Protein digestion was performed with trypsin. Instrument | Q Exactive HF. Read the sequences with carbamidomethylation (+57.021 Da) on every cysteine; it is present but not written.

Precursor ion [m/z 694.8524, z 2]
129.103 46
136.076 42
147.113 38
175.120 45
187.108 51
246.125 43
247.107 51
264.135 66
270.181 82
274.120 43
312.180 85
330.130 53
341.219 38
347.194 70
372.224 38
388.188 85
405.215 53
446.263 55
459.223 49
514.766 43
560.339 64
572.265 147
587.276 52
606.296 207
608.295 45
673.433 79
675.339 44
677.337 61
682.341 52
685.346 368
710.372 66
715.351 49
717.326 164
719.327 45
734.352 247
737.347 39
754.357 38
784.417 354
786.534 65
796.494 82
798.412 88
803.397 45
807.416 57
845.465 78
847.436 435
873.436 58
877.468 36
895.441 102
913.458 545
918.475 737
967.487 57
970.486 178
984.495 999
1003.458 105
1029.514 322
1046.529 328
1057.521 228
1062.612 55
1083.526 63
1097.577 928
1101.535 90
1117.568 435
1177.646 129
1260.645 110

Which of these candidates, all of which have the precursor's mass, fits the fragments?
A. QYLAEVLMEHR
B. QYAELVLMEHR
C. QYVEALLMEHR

A
b and y ions with a match: 10 for A, 7 for B and 6 for C.

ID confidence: confident
Assigned peaks:
imm(Y)	136.08
y1	175.12
a2	264.14
b2-H2O	274.12
y2	312.18
b3-NH3	388.19
b3	405.22
b4-NH3	459.22
y4	572.27
y5	685.35
y6	784.42
y7-H2O	895.44
y7	913.46
y8	984.50
y9	1097.58
y10	1260.65
Looks chimeric with: LGVAQALQCVAEK, charge 2, m/z 693.88; its peaks: y1 147.11, b3 270.18, b4 341.22, y3 347.19, y4 446.26, y5 606.30, y6 734.35, y7 847.44, y8 918.48, y9 1046.53, y10 1117.57